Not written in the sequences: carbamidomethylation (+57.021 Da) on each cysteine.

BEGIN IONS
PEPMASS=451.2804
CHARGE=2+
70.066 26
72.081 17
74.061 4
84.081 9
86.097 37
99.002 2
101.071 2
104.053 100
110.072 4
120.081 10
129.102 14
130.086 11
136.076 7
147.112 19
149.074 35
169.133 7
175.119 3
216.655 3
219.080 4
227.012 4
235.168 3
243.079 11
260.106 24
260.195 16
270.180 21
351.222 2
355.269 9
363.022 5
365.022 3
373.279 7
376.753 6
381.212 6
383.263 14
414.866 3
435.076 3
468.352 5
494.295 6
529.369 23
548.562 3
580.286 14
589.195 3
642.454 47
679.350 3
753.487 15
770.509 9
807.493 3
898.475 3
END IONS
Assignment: MQLGVLLK (prob. 99%)
Modifications: none | Cleavages seen: 6 of 7 | Observed mass: 900.546 Da | Residues whose order the peaks leave open: G4-V5
Peak labels:
y1: 147.11
y2: 260.20
y3: 373.28
y5: 529.37
y6: 642.45
y7: 770.51
b2: 260.11
y1-H2O: 129.10
y1-NH3: 130.09
y3-H2O: 355.27
y7-NH3: 753.49
b2-NH3: 243.08
internal LGV: 270.18
internal LGVL: 383.26
V immonium: 72.08
K-NH3 immonium: 84.08
L/I immonium: 86.10
Q immonium: 101.07
M immonium: 104.05

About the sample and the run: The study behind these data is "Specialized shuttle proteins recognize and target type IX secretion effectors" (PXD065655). The biological material was derived from Flavobacterium johnsoniae. Recorded for this sample: strain: CJ1827 (streptomycin-resistant derivative of ATCC 17061); material: cell lysate; medium: Casitone Yeast Extract (CYE); extract: anti-GFP co-immunoprecipitation after DSSO cross-linking. The digesting enzyme was trypsin. Mass spectrometer used: Q Exactive Plus. The peak lists were processed by MaxQuant, which moves fragments of known charge to their 1+ m/z.